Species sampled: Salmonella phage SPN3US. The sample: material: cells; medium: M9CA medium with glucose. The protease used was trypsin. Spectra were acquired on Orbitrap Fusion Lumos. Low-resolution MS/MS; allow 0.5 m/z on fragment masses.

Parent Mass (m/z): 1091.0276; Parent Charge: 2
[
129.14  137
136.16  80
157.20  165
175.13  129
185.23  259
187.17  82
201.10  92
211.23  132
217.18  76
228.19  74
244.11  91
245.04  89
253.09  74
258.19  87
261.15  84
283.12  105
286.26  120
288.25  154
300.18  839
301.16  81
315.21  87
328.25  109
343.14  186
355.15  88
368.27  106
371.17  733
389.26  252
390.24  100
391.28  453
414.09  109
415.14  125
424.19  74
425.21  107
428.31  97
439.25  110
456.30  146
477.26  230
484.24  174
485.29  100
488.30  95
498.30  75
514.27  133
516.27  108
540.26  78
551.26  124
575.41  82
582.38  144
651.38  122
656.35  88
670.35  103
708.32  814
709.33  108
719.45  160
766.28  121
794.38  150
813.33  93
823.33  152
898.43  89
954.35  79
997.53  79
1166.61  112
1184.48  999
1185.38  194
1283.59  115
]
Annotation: {"391.28": "y3", "651.38": "y5", "708.32": "y6", "823.33": "y7", "1184.48": "y10", "1283.59": "y11", "185.23": "b2", "300.18": "b3", "371.17": "b4", "484.24": "b5", "656.35": "b7", "898.43": "b9", "997.53": "b10", "129.14": "y1-H2O", "766.28": "b8-H2O", "157.20": "a2", "343.14": "a4", "456.30": "a5", "136.16": "Imm-Y", "709.33": "y6 M+1", "1185.38": "y10 M+1"}
Top candidate: ALDALGDQNVPTYDGPYPFK
Assignment confidence: confident
Lower-ranked matches: nothing close
Modifications: none | Calculated mass: 2180.0426 Da | Matched intensity: 56% | Source protein: Uncharacterized protein (SPN3US_0263, G5DF06) | Location: 245-264 | Protein's organism: Salmonella phage | Neutral mass: 2180.041 Da